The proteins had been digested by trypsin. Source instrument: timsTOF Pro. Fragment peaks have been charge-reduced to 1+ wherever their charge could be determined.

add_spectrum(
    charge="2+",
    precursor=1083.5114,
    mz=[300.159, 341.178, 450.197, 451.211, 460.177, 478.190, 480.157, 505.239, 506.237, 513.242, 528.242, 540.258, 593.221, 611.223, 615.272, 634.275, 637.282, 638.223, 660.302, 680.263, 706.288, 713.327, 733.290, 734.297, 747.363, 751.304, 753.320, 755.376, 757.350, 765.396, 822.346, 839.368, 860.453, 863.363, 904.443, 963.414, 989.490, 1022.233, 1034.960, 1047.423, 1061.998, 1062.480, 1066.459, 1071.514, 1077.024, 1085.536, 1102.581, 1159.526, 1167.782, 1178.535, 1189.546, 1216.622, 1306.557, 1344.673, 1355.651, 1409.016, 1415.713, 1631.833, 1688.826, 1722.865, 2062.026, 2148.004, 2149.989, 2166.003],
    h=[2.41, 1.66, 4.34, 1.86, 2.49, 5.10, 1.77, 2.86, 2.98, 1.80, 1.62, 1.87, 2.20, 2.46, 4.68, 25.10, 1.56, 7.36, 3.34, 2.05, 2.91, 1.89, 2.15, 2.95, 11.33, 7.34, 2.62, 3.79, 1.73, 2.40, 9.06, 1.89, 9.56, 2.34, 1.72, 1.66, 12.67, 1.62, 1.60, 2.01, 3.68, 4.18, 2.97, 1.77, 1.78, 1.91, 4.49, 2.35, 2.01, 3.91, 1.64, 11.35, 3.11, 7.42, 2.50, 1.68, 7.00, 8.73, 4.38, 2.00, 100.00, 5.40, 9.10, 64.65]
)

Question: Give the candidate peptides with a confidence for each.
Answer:
  ASDGFC[+57.0215]IAQNIELIEDSQR: very high

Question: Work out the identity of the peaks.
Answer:
a5	450.197
b5-H2O	460.177
b5	478.190
internal DGFC[+57.0215]	480.157
y4	505.239
y5	634.275
b6	638.223
b7-H2O	733.290
y6	747.363
b7	751.304
b8	822.346
y7	860.453
y8	989.490
b10-NH3	1047.423
y9-NH3	1085.536
y9	1102.581
b11-H2O	1159.526
y10	1216.622
b12	1306.557
y11	1344.673
y12	1415.713
y14	1688.826
parent	2166.003

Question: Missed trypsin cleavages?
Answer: Zero missed sites.

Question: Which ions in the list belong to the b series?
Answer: b5, b6, b7, b8 and b12.